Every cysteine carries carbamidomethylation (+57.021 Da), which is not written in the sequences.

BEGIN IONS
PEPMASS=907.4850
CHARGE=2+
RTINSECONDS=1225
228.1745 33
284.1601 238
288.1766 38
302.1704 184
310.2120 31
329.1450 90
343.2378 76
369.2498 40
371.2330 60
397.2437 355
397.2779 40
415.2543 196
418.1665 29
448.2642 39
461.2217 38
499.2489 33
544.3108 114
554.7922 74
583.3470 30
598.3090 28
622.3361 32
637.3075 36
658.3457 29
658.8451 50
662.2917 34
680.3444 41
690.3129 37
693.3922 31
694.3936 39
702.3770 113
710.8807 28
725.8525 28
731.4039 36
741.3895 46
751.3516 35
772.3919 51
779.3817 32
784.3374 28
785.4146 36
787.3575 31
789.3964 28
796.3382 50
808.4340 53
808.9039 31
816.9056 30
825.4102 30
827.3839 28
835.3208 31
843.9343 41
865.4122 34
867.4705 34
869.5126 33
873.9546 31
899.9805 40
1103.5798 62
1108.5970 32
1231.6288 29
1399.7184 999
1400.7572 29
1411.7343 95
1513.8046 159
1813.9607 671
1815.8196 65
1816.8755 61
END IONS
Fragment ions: 731.4039 = y6; 1103.5798 = y10; 1231.6288 = y11; 1399.7184 = y13; 302.1704 = b3; 415.2543 = b4; 583.3470 = b6; 284.1601 = b3-H2O; 397.2437 = b4-H2O; 693.3922 = b7-H2O; 1813.9607 = parent
Likeliest peptide: TVTIPAQGEVSDAVLWK
Match confidence: probable
Formula: C82H132N20O26; Monoisotopic mass: 1812.9622 Da; Precursor error: -3.7 ppm; Source protein: VWFA domain-containing protein (Amuc_0136, B2ULT6); Location: 251-267; Precursor neutral mass: 1812.955 Da; Order not shown by the fragments: T1-T3, P5-A6, G8-S11, D12-K17

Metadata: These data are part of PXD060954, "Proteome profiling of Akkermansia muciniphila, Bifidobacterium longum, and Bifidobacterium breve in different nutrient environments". In terms of species, the sample is from Akkermansia muciniphila ATCC BAA-835. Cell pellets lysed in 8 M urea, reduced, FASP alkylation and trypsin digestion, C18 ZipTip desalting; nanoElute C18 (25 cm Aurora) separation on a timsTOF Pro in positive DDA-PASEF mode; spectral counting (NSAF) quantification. Protease: trypsin. Acquired on timsTOF Pro.